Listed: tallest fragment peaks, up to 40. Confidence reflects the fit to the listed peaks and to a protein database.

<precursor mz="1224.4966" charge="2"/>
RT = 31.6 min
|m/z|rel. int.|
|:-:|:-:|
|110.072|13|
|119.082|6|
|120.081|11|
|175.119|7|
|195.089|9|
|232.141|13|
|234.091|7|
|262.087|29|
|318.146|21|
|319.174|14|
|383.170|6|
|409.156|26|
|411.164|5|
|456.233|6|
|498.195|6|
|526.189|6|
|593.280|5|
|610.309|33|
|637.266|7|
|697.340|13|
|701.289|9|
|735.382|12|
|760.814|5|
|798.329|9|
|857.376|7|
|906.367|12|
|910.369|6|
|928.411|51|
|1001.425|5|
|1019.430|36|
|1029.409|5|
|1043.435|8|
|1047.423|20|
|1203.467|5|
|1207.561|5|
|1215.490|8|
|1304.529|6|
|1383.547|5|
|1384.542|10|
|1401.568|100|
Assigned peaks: 175.119 y(1), 232.141 y(2), 319.174 y(3), 456.233 y(4), 610.309 y(6), 697.340 y(7), 857.376 y(8), 928.411 y(9), 1043.435 y(10), 1203.467 y(11), 1401.568 y(13), 701.289 y(13)++, 798.329 y(15)++, 906.367 y(17)++, 262.087 b(2), 409.156 b(3), 637.266 b(5), 910.369 b(8), 1047.423 b(9), 593.280 y(6)-NH3, 1383.547 y(13)-H2O, 1384.542 y(13)-NH3, 760.814 y(14)-H2O++, 1029.409 b(9)-H2O, 234.091 a(2), 1019.430 a(9), 1215.490 p-H2O++, 195.089 int GH, 411.164 int TDGH, 110.072 imm. H, 120.081 imm. F
Hits: {"TC[+57.0215]FLDTDGHPTC[+57.0215]DAC[+57.0215]SPGHSGR": "very strong, 99%"}
Mods: carbamidomethylation on C2, carbamidomethylation on C12 and carbamidomethylation on C15; Chemical formula: C97H146N32O37S3; Calculated mass: 2446.9689 Da; Protein's organism: Homo sapiens; Neutral mass: 2446.979 Da

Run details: Sample source (organism): Homo sapiens. The sample: clinical group: histologically normal; time: adult; material: heart; extract: basic reversed-phase peptide fractionation; method: basic reversed-phase fractionation, LTQ Orbitrap Velos; fraction: 23. Acquired with HCD fragmentation.